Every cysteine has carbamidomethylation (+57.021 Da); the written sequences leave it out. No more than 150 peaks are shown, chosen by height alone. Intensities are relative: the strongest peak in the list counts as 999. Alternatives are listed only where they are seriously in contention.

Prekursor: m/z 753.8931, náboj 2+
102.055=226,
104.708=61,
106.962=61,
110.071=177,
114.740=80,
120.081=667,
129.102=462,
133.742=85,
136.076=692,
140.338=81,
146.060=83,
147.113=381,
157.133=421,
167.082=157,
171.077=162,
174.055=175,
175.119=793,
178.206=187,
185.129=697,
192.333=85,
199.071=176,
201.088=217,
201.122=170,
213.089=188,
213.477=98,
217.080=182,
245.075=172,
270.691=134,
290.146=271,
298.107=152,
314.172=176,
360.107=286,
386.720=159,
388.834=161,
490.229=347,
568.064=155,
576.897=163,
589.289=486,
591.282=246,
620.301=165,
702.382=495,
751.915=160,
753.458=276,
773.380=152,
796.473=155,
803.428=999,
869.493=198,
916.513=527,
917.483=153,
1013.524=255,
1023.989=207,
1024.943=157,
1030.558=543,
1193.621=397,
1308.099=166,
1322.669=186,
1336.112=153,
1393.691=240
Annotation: 175.12: y1 +R, 290.15: y2 +D, 490.23: y4 +AE, 589.29: y5 +V, 702.38: y6 +L, 803.43: y7 +T, 916.51: y8 +L, 1030.56: y9 +N, 1193.62: y10 +Y, 1322.67: y11 +E, 1393.69: y12 +A, 185.13: b2 +IA, 314.17: b3 +E, 591.28: b5 +YN, 1013.52: y9-17, 157.13: a2, 201.09: int(AE), 245.08: int(ED), 102.06: Imm-E, 136.08: Imm-Y
Putative peptide: IAEYNLTLVAEDR (99%)
Molecular formula: C66H107N17O23 | Theoretical neutral mass: 1505.7726 Da | Cleavages seen: 11 of 12 | Order taken from the database: A10-E11

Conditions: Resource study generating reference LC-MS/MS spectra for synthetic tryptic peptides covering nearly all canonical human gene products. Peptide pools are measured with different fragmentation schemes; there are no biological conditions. Sample details: run type: standard. The peptide ions were fragmented by HCD. The peptides are synthetic standards.